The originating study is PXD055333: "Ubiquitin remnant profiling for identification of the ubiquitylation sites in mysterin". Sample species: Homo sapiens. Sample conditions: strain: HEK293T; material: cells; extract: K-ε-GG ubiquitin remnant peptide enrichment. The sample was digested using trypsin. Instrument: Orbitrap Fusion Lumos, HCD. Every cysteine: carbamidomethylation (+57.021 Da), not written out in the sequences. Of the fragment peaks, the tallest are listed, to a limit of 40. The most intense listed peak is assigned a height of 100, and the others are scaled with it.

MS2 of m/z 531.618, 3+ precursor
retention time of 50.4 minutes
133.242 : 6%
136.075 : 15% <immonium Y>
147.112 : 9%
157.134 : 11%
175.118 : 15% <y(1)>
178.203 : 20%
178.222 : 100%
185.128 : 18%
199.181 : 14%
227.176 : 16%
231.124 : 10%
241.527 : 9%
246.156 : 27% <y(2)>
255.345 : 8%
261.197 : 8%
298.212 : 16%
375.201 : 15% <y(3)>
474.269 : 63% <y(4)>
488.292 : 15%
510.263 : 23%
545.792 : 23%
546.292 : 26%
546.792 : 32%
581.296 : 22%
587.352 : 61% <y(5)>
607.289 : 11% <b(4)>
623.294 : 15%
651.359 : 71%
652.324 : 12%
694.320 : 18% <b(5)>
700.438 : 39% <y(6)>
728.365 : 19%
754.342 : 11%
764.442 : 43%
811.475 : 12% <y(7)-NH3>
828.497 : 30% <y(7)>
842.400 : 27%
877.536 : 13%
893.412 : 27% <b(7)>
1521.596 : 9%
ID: YK[+114.0429]SNSAQLLVEAR (0.99)
Monoisotopic mass: 1591.8318 Da; Share of listed intensity explained: 36%; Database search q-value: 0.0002; Observed mass: 1591.832 Da